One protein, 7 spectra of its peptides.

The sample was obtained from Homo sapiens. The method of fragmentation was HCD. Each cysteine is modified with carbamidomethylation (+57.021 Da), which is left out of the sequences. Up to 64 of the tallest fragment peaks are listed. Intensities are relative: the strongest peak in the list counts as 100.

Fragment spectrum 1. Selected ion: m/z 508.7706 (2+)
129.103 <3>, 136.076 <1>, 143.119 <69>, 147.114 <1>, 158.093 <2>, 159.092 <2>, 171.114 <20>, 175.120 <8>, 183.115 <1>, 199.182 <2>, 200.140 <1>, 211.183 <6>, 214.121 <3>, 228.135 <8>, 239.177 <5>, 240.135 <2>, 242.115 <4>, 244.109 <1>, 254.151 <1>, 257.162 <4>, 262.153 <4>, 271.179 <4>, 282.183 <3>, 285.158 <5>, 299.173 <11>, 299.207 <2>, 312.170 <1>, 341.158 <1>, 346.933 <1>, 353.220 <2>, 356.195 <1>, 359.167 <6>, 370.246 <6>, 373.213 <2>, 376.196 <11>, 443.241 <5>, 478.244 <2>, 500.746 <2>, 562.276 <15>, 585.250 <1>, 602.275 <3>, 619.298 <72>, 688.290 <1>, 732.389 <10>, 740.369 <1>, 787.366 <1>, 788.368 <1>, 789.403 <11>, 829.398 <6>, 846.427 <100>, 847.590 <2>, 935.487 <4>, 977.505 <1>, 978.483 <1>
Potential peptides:
#1 AVGGLGWNSR: 99%
Labelled peaks: 175.12 = y1; 262.15 = y2; 376.20 = y3; 562.28 = y4; 619.30 = y5; 732.39 = y6; 789.40 = y7; 846.43 = y8; 171.11 = b2; 228.14 = b3; 285.16 = b4; 158.09 = y1-NH3; 359.17 = y3-NH3; 602.28 = y5-NH3; 829.40 = y8-NH3; 143.12 = a2; 200.14 = a3; 257.16 = a4; 214.12 = internal VGG; 244.11 = internal GW; 159.09 = imm(W)

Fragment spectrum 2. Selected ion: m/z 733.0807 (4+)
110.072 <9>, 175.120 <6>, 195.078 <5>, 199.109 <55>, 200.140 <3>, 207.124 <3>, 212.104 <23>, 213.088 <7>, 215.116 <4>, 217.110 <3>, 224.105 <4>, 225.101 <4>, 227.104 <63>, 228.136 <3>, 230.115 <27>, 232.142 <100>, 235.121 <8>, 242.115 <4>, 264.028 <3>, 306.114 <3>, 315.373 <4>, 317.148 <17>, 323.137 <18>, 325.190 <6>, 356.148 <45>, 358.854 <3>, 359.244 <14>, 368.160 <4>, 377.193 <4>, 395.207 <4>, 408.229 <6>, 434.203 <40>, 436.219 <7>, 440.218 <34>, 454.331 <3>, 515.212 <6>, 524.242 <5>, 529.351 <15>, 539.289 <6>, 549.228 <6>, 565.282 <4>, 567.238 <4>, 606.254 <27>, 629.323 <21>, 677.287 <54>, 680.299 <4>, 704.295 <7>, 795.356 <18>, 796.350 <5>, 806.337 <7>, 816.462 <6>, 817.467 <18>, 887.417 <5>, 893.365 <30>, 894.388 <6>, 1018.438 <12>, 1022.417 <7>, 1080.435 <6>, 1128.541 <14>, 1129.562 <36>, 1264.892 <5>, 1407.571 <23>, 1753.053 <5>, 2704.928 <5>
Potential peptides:
#1 PEEPNLDVPHGISHPGSSGESEAGDSDGR: 99%
Labelled peaks: 175.12 = y1; 232.14 = y2; 434.20 = y4; 549.23 = y5; 606.25 = y6; 677.29 = y7; 806.34 = y8; 893.37 = y9; 1022.42 = y10; 1407.57 = y15; 704.30 = y15++; 1018.44 = y21++; 227.10 = b2; 356.15 = b3; 567.24 = b5; 795.36 = b7; 1128.54 = b10; 215.12 = y2-NH3; 199.11 = a2; 200.14 = internal NL-CO; 207.12 = internal PH-CO; 212.10 = internal PN; 224.11 = internal PGS-H2O; 225.10 = internal SH; 228.14 = internal NL; 235.12 = internal PH; 242.12 = internal PGS; 325.19 = internal PNL; 395.21 = internal HGIS; 440.22 = internal PNLD; 515.21 = internal PGSSGE; 539.29 = internal PNLDV; 629.32 = internal PHGISH; 110.07 = imm(H)

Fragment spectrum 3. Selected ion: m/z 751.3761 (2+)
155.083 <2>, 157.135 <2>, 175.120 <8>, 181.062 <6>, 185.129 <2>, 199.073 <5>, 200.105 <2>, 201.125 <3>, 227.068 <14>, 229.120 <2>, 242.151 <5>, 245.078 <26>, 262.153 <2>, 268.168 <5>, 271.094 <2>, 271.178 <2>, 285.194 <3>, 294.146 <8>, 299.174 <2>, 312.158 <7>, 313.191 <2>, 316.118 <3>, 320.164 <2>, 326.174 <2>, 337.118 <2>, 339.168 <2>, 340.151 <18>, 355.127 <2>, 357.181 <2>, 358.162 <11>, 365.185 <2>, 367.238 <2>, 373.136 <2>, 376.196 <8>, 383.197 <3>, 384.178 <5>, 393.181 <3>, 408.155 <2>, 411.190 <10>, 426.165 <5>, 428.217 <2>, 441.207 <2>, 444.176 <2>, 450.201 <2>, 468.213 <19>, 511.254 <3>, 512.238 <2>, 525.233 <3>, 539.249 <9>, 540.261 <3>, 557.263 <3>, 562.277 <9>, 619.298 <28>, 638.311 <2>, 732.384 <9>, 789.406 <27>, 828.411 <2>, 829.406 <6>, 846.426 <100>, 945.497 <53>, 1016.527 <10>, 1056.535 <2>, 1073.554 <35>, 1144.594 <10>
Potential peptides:
#1 EDLAGAVGGLGWNSR: 99%
Labelled peaks: 175.12 = y1; 262.15 = y2; 376.20 = y3; 562.28 = y4; 619.30 = y5; 732.38 = y6; 789.41 = y7; 846.43 = y8; 945.50 = y9; 1016.53 = y10; 1073.55 = y11; 1144.59 = y12; 245.08 = b2; 358.16 = b3; 557.26 = b6; 828.41 = y8-H2O; 829.41 = y8-NH3; 1056.54 = y11-NH3; 227.07 = b2-H2O; 340.15 = b3-H2O; 411.19 = b4-H2O; 468.21 = b5-H2O; 539.25 = b6-H2O; 157.14 = internal LA-CO; 185.13 = internal LA; 200.11 = internal AGA; 201.13 = internal DL-CO; 229.12 = internal DL; 242.15 = internal LAG; 299.17 = internal AGAV; 313.19 = internal LAGA; 357.18 = internal DLAG

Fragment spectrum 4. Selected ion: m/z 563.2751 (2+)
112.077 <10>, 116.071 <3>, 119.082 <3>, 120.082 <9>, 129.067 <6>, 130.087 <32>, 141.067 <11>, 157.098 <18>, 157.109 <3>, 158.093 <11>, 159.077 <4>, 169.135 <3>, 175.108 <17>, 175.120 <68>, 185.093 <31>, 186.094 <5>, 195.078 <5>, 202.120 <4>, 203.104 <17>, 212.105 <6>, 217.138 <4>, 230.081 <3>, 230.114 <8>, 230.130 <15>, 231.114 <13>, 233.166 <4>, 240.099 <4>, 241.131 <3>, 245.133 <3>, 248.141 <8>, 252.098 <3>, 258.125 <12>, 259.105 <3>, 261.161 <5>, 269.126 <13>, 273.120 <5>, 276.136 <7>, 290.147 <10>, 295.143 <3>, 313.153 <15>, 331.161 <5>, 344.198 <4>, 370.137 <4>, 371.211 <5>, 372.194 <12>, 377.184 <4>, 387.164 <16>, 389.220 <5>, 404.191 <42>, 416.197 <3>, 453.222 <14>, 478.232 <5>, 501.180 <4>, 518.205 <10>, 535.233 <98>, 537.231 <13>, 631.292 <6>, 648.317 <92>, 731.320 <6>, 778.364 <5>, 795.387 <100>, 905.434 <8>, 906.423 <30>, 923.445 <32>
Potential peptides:
#1 TTQFLMNDR: 99%
Labelled peaks: 175.12 = y1; 290.15 = y2; 404.19 = y3; 535.23 = y4; 648.32 = y5; 795.39 = y6; 923.45 = y7; 203.10 = b2; 331.16 = b3; 478.23 = b4; 157.11 = y1-H2O; 158.09 = y1-NH3; 273.12 = y2-NH3; 387.16 = y3-NH3; 518.21 = y4-NH3; 631.29 = y5-NH3; 778.36 = y6-NH3; 905.43 = y7-H2O; 906.42 = y7-NH3; 453.22 = y7-H2O++; 185.09 = b2-H2O; 313.15 = b3-H2O; 175.11 = a2; 202.12 = internal TQ-CO; 212.11 = internal TQ-H2O; 217.14 = internal LM-CO; 230.08 = internal ND; 230.11 = internal TQ; 233.17 = internal FL-CO; 245.13 = internal LM; 248.14 = internal QF-CO; 261.16 = internal FL; 276.14 = internal QF; 377.18 = internal TQF; 389.22 = internal QFL; 120.08 = imm(F); 186.09 = b2-H2O isotope

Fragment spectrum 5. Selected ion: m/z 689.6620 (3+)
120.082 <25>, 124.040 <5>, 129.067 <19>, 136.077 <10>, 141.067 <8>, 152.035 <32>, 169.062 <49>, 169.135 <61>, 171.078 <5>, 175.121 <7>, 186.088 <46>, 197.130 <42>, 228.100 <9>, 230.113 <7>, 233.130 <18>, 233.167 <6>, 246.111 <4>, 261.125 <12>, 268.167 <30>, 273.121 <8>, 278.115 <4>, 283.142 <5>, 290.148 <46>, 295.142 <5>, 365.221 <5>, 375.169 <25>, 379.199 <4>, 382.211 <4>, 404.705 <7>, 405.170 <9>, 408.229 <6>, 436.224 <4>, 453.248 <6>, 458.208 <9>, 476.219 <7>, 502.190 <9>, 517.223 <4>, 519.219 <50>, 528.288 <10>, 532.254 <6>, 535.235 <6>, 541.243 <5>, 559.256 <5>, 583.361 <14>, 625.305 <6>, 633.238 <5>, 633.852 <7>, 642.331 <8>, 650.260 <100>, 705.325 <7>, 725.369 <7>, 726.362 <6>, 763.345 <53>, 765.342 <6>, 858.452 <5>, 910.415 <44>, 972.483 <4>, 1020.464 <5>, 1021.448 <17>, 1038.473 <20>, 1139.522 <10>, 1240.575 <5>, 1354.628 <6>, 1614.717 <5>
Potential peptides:
#1 GQPVAPYNTTQFLMNDRD: 99%
Labelled peaks: 290.15 = y2; 519.22 = y4; 650.26 = y5; 763.35 = y6; 910.42 = y7; 1038.47 = y8; 1139.52 = y9; 1240.58 = y10; 1614.72 = y13; 186.09 = b2; 283.14 = b3; 382.21 = b4; 453.25 = b5; 273.12 = y2-NH3; 502.19 = y4-NH3; 633.24 = y5-NH3; 1020.46 = y8-H2O; 1021.45 = y8-NH3; 169.06 = b2-NH3; 436.22 = b5-NH3; 169.14 = internal PV-CO; 197.13 = internal PV; 230.11 = internal TQ; 233.13 = internal PY-CO; 261.13 = internal PY; 268.17 = internal PVA; 278.12 = internal YN; 365.22 = internal PVAP; 375.17 = internal PYN; 476.22 = internal PYNT; 517.22 = internal MNDR; 528.29 = internal PVAPY; 642.33 = internal PVAPYN; 705.33 = internal PYNTTQ; 120.08 = imm(F); 136.08 = imm(Y)

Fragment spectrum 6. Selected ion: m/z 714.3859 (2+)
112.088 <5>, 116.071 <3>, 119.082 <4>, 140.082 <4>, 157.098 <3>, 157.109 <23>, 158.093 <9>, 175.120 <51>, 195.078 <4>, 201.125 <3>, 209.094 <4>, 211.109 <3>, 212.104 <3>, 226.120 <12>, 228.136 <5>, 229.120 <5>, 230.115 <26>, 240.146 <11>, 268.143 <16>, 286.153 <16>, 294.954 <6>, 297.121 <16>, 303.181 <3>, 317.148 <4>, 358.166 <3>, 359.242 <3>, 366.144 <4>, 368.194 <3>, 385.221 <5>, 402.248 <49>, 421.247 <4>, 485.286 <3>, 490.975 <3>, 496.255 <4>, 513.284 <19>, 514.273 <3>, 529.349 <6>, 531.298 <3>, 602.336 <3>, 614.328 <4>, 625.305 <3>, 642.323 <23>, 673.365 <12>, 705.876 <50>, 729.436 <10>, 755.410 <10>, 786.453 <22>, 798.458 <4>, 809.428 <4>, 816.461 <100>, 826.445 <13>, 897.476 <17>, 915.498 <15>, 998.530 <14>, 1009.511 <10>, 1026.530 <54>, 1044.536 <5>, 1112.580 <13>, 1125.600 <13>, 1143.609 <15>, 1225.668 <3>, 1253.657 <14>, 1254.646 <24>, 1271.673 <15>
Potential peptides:
#1 RQVEELAAEVQR: 99%
Labelled peaks: 175.12 = y1; 303.18 = y2; 402.25 = y3; 531.30 = y4; 602.34 = y5; 673.37 = y6; 786.45 = y7; 915.50 = y8; 1044.54 = y9; 1143.61 = y10; 1271.67 = y11; 513.28 = b4; 642.32 = b5; 755.41 = b6; 826.45 = b7; 897.48 = b8; 1026.53 = b9; 1125.60 = b10; 1253.66 = b11; 157.11 = y1-H2O; 158.09 = y1-NH3; 286.15 = y2-NH3; 385.22 = y3-NH3; 514.27 = y4-NH3; 1254.65 = y11-NH3; 268.14 = b2-NH3; 496.26 = b4-NH3; 625.31 = b5-NH3; 809.43 = b7-NH3; 1009.51 = b9-NH3; 485.29 = a4; 614.33 = a5; 798.46 = a7; 998.53 = a9; 1225.67 = a11; 705.88 = precursor-NH3++; 201.13 = internal VE-CO; 211.11 = internal VE-H2O; 228.14 = internal QV; 229.12 = internal VE; 358.17 = internal VEE; 112.09 = imm(R-NH3)

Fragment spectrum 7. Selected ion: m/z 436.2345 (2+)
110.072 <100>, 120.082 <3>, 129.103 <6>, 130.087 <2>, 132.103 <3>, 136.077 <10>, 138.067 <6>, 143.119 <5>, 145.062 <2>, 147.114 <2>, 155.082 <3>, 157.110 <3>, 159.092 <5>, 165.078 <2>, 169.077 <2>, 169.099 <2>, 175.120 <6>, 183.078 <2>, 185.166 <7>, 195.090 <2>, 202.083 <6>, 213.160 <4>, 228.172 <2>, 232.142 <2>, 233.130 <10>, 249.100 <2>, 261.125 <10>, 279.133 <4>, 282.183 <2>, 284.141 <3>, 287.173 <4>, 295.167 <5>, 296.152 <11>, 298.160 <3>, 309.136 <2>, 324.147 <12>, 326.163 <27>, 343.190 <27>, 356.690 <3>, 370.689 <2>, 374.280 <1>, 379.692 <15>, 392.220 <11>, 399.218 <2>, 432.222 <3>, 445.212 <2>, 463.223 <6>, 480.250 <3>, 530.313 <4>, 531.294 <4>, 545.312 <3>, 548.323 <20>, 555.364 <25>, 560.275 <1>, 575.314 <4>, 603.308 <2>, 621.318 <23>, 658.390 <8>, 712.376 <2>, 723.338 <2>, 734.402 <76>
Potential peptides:
#1 HWRPYL: 95%
Labelled peaks: 132.10 = y1; 295.17 = y2; 392.22 = y3; 548.32 = y4; 734.40 = y5; 324.15 = b2; 480.25 = b3; 370.69 = b5++; 530.31 = y4-H2O; 531.29 = y4-NH3; 463.22 = b3-NH3; 560.28 = b4-NH3; 723.34 = b5-NH3; 296.15 = a2; 233.13 = internal PY-CO; 261.13 = internal PY; 343.19 = internal WR; 603.31 = internal WRPY; 110.07 = imm(H); 136.08 = imm(Y); 159.09 = imm(W)

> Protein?
Protein HEXIM2 (HEXIM2, Q96MH2).

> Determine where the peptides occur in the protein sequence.
EDLAGAVGGLGWNSR (56-70), AVGGLGWNSR (61-70), HWRPYL (101-106), GQPVAPYNTTQFLMNDRD (135-152), TTQFLMNDR (143-151), PEEPNLDVPHGISHPGSSGESEAGDSDGR (153-181), RQVEELAAEVQR (247-258).

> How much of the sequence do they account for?
The sequence coverage is 80 of 286 residues, equal to 28%.